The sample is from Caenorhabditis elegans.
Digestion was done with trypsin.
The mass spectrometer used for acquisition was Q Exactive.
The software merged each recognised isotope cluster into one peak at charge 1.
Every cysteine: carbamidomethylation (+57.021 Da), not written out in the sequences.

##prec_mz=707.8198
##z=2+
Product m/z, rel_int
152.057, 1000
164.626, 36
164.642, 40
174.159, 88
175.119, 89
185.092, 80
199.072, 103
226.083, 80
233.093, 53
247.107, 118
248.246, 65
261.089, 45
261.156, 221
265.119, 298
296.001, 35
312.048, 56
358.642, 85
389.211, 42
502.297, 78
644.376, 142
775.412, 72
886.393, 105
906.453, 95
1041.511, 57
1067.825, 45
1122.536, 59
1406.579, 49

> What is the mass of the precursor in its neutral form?
That works out to 1413.625 Da: (m/z − 1.00728) × 2.

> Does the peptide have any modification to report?
No, there is none to report.

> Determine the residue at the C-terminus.
It is lysine (K).

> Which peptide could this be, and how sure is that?
  EYSEMMAALQNK [99%]

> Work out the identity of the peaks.
- 265.119: a2
- 261.156: y2
- 644.376: y6
- 906.453: y8
- 502.297: y4
- 775.412: y7
- 1122.536: y10
- 389.211: y3

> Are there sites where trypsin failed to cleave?
None were missed.

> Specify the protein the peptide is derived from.
Rootletin-like coiled-coil domain-containing protein (lfi-1, A0A5E4LWV7), residues 212 to 223.

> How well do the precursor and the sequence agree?
The m/z should be 707.8207 in theory, so the error is -1.3 ppm.